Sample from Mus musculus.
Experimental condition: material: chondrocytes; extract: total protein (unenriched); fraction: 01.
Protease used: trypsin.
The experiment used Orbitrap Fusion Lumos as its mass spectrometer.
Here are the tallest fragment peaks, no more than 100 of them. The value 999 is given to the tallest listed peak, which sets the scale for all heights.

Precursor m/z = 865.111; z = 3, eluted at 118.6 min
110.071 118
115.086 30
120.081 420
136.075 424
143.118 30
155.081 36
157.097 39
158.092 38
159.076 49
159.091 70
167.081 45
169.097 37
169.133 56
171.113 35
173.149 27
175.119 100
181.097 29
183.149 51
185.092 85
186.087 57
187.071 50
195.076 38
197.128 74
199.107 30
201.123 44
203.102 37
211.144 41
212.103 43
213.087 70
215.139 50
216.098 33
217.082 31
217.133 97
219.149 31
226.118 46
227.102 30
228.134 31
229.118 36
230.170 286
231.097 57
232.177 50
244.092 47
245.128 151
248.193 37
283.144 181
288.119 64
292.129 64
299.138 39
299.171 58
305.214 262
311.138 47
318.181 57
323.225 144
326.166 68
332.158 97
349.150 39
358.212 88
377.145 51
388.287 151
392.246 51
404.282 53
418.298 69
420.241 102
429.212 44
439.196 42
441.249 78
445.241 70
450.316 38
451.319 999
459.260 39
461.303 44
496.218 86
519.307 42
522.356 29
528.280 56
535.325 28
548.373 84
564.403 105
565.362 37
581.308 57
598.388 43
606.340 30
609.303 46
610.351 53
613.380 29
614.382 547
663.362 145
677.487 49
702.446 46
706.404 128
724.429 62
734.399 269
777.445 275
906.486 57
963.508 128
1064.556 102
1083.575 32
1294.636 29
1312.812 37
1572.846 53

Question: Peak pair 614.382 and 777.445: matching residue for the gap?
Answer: The gap equals 163.063 and corresponds to tyrosine (Y), which has a residue mass of 163.063.

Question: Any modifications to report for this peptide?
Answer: Yes, this peptide carries a TMTpro tag on K19.

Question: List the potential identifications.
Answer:
1) FYQGIFVSPFLTETGEYYK[+304.2071]	99%

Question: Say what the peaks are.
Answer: imm(F) = 120.081 | imm(Y) = 136.075 | a2 = 283.144 | internal ETG = 288.119 | internal QGI = 299.171 | whole tag = 305.214 | b2 = 311.138 | internal GIF = 318.181 | internal SPF = 332.158 | internal YQG = 349.150 | internal PFL = 358.212 | b3 = 439.196 | internal SPFL = 445.241 | y1 = 451.319 | internal PFLT = 459.260 | b4 = 496.218 | a5 = 581.308 | b5 = 609.303 | y2 = 614.382 | y3 = 777.445 | y4 = 906.486 | y5 = 963.508 | y6 = 1064.556 | y8 = 1294.636

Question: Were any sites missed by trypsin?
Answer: Missed sites: 0.

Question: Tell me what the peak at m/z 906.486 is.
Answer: Peak m/z 906.486 -> y4: the last 4 residues (EYYK), charge 1+.